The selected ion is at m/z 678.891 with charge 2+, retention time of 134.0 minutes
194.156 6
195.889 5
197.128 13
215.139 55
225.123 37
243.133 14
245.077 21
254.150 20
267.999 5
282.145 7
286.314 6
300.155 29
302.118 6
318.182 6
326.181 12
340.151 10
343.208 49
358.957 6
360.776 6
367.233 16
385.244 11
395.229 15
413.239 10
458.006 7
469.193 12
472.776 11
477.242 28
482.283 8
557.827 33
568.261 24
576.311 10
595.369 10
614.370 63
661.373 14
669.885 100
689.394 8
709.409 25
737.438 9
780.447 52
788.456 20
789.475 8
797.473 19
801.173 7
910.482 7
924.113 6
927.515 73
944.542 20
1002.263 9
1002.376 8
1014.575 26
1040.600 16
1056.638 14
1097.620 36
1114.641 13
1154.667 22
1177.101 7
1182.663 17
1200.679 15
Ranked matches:
1. ELGLFANLRPAR, 99%
Modifications: none | Molecular formula: C61H101N19O16 | Calculated monoisotopic mass: 1355.7674 Da | Backbone bonds with an ion: 7 of 11 | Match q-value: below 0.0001 | Neutral mass: 1355.767 Da | Residues the ladder does not order: A6-R9, P10-A11
Identified fragments: 343.208 (y3), 797.473 (y7), 944.542 (y8), 472.776 (y8++), 1114.641 (y10), 557.827 (y10++), 614.370 (y11++), 243.133 (b2), 300.155 (b3), 413.239 (b4), 1014.575 (b9), 1182.663 (b11), 326.181 (y3-NH3), 482.283 (y4-NH3), 595.369 (y5-NH3), 709.409 (y6-NH3), 780.447 (y7-NH3), 927.515 (y8-NH3), 1040.600 (y9-NH3), 1097.620 (y10-NH3), 225.123 (b2-H2O), 282.145 (b3-H2O), 395.229 (b4-H2O), 215.139 (a2), 385.244 (a4), 1154.667 (a11), 669.885 (precursor-H2O++), 318.182 (internal GLF)

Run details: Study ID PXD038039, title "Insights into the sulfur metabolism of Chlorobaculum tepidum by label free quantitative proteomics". Sample: Chlorobaculum tepidum TLS. Sample details: material: whole cell lysate; time: 20 hours post incubation. The sample was digested using trypsin. The technique used to fragment the peptides was HCD.